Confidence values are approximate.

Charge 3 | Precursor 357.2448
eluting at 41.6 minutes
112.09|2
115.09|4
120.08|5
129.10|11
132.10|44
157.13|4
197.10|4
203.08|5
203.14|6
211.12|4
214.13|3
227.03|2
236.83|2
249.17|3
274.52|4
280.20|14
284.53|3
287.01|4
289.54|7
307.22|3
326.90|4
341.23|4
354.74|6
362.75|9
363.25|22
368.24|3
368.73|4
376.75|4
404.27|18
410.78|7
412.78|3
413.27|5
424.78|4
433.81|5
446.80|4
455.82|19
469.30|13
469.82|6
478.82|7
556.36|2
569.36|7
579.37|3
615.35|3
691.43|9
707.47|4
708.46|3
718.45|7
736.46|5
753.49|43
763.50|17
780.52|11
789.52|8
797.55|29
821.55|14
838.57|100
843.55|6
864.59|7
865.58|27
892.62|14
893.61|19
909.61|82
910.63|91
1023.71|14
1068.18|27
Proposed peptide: ARLRVKTLL - strong, 90%
Calculated mass: 1068.7131 Da | Precursor error: -0.5 ppm | Bond coverage: 4 of 8 | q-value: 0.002 | Species: Homo sapiens
Interpreted peaks:
132.10: y1+
249.17: b4++
362.75: b6++
413.27: b7++
469.82: b8++
211.12: b2-NH3+
579.37: b5-NH3+
707.47: b6-NH3+
404.27: b7-H2O++
112.09: R-NH3 immonium

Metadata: Species sampled: Homo sapiens. Experimental condition: material: lung tumor tissue; clinical group: non-small cell lung carcinoma; extract: MHC class I immunoprecipitation (W6/32), eluted peptides. The workflow contained no protease digestion step. What were the spectra measured on? orbitrap.